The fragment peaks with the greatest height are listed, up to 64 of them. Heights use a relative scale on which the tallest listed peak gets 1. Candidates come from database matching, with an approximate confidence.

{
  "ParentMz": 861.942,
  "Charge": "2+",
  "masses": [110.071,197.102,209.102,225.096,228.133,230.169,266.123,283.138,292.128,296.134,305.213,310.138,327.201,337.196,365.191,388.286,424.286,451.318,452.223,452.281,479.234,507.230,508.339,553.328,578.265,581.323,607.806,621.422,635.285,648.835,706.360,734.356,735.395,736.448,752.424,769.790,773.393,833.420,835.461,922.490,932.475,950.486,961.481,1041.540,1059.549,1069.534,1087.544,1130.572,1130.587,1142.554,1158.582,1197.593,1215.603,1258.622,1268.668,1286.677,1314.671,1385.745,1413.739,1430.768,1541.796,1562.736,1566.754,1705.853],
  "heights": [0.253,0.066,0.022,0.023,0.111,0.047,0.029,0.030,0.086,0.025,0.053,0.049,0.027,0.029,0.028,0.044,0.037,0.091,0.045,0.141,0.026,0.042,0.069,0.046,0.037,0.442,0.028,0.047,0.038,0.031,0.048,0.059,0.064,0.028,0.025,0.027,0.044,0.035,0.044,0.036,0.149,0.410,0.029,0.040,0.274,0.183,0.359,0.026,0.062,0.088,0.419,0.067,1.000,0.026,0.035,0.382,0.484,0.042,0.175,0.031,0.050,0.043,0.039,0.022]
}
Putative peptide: [+304.2071]-FEPGQSHAGVVQY
Chance of being right: 99%
Modifications: a TMTpro tag on the N-terminus
Theoretical neutral mass: 1721.8698 Da
Intensity explained: 85%
Bonds covered: 10 of 12
Specificity: one end was not made by the enzyme
Order not shown by the fragments: P3-G4, Q5-S6
Fragment matches: b9 at 1215.603 | b10 at 1314.671 | b2 at 581.323 | b8 at 1158.582 | b6 at 950.486 | a10 at 1286.677 | b7 at 1087.544 | a7 at 1059.549 | imm(H) at 110.071 | b7-H2O at 1069.534 | b11 at 1413.739 | b6-H2O at 932.475 | b1 at 452.281 | VQ internal at 228.133 | y11 at 1142.554 | y2-H2O at 292.128 | b9-H2O at 1197.593 | SH-CO internal at 197.102 | b4 at 735.395 | a8 at 1130.587 | intact tag at 305.213 | b12 at 1541.796 | y2 at 310.138 | a2 at 553.328 | y7 at 773.393 | PGQSH internal at 507.230 | a11 at 1385.745 | PGQSHA internal at 578.265 | a1 at 424.286 | a6 at 922.490 | b10-H2O++ at 648.835 | PGQ internal at 283.138 | HAG internal at 266.123 | HAGV internal at 365.191 | VVQ internal at 327.201 | SHA internal at 296.134 | SH internal at 225.096 | HA internal at 209.102

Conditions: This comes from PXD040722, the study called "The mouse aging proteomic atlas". This sample is of Mus musculus origin. Recorded for this sample: strain: C57BL/6J; genotype: wild type; mixed in run: ages 6, 15, 24 and 30 months. Proteolysis: trypsin. Measurements were performed with Orbitrap Fusion Lumos as the instrument.